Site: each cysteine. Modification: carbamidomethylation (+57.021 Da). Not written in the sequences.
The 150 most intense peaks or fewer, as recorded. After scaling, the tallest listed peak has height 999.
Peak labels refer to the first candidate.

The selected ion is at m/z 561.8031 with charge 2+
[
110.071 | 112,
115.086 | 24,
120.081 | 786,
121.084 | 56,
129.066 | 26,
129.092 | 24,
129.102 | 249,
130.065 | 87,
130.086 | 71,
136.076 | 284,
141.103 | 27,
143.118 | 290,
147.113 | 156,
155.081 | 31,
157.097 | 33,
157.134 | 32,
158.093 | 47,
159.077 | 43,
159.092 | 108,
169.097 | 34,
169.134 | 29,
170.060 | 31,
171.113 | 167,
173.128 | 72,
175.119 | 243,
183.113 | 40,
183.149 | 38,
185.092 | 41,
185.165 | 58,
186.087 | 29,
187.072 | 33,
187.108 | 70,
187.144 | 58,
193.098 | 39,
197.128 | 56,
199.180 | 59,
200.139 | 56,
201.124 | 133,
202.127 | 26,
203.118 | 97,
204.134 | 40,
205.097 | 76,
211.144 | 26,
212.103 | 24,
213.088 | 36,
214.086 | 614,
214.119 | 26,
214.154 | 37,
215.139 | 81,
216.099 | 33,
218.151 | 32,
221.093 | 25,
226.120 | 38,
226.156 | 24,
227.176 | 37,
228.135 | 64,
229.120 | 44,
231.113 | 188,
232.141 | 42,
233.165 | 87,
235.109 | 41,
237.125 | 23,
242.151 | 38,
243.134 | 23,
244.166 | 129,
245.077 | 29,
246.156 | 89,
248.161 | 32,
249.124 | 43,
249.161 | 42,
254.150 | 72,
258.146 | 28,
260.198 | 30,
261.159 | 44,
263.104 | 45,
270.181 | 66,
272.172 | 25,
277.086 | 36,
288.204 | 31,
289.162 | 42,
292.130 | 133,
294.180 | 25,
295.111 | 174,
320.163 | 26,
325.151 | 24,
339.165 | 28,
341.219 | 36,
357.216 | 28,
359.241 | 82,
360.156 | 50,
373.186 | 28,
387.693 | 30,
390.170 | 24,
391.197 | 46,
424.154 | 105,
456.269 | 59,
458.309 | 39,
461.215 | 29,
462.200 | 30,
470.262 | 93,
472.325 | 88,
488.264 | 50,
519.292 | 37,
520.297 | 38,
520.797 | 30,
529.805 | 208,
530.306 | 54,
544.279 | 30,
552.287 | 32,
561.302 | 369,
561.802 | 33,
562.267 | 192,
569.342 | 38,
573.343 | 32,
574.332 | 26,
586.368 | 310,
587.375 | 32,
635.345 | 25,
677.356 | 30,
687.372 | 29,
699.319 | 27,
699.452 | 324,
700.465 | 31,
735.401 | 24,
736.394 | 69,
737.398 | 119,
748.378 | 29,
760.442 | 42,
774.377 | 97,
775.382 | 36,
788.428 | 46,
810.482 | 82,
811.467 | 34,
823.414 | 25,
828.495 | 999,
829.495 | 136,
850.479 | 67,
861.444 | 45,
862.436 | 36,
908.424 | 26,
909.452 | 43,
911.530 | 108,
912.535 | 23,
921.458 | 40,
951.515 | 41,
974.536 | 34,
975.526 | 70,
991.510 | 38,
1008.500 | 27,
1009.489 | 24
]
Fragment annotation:
- imm F, 120.081
- imm F iso1, 121.084
- y1-NH3, 158.093
- y1, 175.119
- b2-CH4SO, 231.113
- y2, 246.156
- b2, 295.111
- internal-LNL, 341.219
- y3, 359.241
- b3-CH4SO, 360.156
- internal-M[Oxidation]EL, 390.170
- b3, 424.154
- y8-CH4SO^2, 456.269
- internal-ELNL, 470.262
- y4, 472.325
- y8^2, 488.264
- p-CH4SO^2, 529.805
- p-CH4SO^2 iso1, 530.306
- p^2, 561.802
- y5-NH3, 569.342
- y5, 586.368
- y5 iso1, 587.375
- y6, 699.452
- y7-H2O, 810.482
- y7-NH3, 811.467
- y7, 828.495
- y7 iso1, 829.495
- y8-CH4SO, 911.530
- y8-CH4SO iso1, 912.535
- y8, 975.526
Peptide candidates:
1. FM[Oxidation]ELNLLAR (0.99)
Molecular formula: C50H83N13O14S; Mass error: +1.2 ppm; Bonds covered: 8 of 8

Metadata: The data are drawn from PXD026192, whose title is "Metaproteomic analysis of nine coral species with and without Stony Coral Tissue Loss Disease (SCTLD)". Experimental condition: organism: Meandrina meandrites; material: coral nubbin (tissue with skeleton). Enzyme used for proteolysis: trypsin. MS instrument: Orbitrap Fusion Lumos.